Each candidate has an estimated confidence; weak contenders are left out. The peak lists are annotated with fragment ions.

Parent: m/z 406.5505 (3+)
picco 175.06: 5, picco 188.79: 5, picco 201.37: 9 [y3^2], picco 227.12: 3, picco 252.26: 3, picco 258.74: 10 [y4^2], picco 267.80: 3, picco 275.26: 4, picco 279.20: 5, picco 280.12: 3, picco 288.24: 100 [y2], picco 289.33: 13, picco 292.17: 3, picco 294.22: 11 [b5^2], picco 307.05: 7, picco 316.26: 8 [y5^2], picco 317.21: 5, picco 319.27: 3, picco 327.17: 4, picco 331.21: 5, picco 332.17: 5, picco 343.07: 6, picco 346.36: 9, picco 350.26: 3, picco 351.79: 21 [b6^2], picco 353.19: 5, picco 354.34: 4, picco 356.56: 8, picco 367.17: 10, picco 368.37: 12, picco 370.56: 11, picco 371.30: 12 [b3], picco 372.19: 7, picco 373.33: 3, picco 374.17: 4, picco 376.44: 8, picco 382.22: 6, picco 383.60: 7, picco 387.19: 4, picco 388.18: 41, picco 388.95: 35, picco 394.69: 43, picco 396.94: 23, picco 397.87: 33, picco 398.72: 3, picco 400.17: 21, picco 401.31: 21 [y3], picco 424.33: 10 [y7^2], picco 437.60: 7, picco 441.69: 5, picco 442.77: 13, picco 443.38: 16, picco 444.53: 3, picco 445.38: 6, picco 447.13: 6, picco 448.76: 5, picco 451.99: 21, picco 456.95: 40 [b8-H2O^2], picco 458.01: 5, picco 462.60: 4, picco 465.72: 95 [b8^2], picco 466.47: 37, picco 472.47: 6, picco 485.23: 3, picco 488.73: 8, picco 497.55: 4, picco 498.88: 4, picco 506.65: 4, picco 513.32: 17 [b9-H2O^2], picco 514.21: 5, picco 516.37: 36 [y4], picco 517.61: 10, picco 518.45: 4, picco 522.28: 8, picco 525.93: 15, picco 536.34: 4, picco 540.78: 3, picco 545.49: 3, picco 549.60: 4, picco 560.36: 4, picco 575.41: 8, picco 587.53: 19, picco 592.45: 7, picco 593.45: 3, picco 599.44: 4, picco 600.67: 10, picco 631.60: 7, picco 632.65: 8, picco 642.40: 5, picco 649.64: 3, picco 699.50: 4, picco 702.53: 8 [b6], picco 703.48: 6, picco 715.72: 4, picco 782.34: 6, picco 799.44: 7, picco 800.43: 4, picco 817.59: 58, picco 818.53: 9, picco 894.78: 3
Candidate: KLETDDDIIR [99%]
Calculated mass: 1216.6299 Da
Matched intensity: 34%
Protein: Ribosomal protein S6 (SELMODRAFT_48625, D8RV12)
Location: 96-105
Residues the ladder does not order: K1-E3, T4-D5, I9-R10

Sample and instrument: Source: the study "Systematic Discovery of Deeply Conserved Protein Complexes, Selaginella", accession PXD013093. Sample: Selaginella moellendorffii. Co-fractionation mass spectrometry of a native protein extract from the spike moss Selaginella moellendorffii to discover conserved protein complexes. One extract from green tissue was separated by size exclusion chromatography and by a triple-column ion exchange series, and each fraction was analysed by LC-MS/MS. The sample: run type: fraction series; material: green tissue; extract: native protein extract, size exclusion chromatography; fraction: SEC fraction 33. The proteins had been digested by trypsin. MS used: Orbitrap Fusion Lumos. MS2 resolution: low (0.5 m/z tolerance).